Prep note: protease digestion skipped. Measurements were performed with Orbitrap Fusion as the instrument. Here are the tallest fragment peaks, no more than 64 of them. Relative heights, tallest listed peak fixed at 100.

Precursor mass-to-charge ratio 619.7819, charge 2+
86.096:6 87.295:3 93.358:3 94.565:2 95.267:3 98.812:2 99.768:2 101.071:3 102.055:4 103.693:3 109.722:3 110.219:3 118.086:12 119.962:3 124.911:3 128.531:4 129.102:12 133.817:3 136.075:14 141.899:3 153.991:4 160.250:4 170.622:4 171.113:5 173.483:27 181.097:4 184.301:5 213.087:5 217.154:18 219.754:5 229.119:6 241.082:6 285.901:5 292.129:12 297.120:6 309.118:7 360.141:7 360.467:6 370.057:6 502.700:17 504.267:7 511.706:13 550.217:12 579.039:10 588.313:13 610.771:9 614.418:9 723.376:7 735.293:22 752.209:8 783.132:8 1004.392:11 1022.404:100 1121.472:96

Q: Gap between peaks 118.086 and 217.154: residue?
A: With a residue mass of 99.068, valine (V) matches the gap of 99.068.

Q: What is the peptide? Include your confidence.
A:
1. YQEEGQGTEVV: 99%

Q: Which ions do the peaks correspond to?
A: 101.07 -> Imm-Q; 102.06 -> Imm-E; 118.09 -> y(1); 136.08 -> Imm-Y; 217.15 -> y(2); 229.12 -> EV internal; 292.13 -> b(2); 504.27 -> y(5); 550.22 -> b(4); 610.77 -> p-H2O++; 735.29 -> b(6); 1004.39 -> b(9)-H2O; 1022.40 -> b(9); 1121.47 -> b(10)

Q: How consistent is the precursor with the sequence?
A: Taking 619.7804 as the calculated m/z, the error equals +2.4 ppm.

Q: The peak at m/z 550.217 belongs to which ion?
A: At m/z 550.217 the ion is b(4), which denotes the first 4 residues (YQEE), charge 1+.

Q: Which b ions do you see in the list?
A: b2, b4, b6, b9 and b10.

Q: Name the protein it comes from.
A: Eukaryotic translation initiation factor 3 subunit H (EIF3H, O15372), residues 53 to 63.